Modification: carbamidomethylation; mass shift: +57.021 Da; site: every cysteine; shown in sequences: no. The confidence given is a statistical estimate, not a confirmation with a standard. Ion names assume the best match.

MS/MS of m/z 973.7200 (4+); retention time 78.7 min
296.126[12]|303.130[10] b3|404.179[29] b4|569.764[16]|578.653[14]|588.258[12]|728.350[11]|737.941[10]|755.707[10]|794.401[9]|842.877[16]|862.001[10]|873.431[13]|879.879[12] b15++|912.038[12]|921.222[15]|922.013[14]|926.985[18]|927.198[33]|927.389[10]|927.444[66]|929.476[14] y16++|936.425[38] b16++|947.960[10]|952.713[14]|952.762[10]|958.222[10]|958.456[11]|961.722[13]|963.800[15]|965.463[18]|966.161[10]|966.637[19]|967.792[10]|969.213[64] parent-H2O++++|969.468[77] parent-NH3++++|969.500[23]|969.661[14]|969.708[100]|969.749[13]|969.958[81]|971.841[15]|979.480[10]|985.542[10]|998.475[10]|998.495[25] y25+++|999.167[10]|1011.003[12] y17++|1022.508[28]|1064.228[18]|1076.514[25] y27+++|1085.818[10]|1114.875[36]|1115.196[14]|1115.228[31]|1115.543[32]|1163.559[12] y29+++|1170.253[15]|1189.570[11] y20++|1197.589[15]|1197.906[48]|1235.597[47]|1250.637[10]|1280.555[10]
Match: STNTFNYATYHTLDEIYDFM[+15.9949]DLLVAEHPQLVSK
Assignment confidence: very likely, 90%
Chemical formula: C176H259N41O57S
Monoisotopic mass: 3890.8349 Da
Precursor error: +4.1 ppm
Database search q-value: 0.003
Protein match: Carboxypeptidase A1 (CPA1, P00730)
Position in protein: 113-145
Organism: Bos taurus
Observed mass: 3890.851 Da
Stretches of unproven order: S1-N3, F5-N6, Y7-A8, T9-L13, D14-E15, D18-K33

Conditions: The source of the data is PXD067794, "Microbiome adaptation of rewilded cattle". The sample was prepared from Bos taurus. The study examines the gut microbiome of a herd of rewilded cattle foraging on forest plants, grasses and seaweeds, using metagenomics, metaproteomics and plant DNA sequencing. Faecal samples from one collection period were analysed by metaproteomics to see which forages are digested and how microbial functions look. Sample details: material: feces; setting: rewilded free-ranging herd, forest and coastal foraging; extract: microbial cell protein, in-gel tryptic digest. Enzymatic digestion was performed using trypsin. Recorded on timsTOF Pro.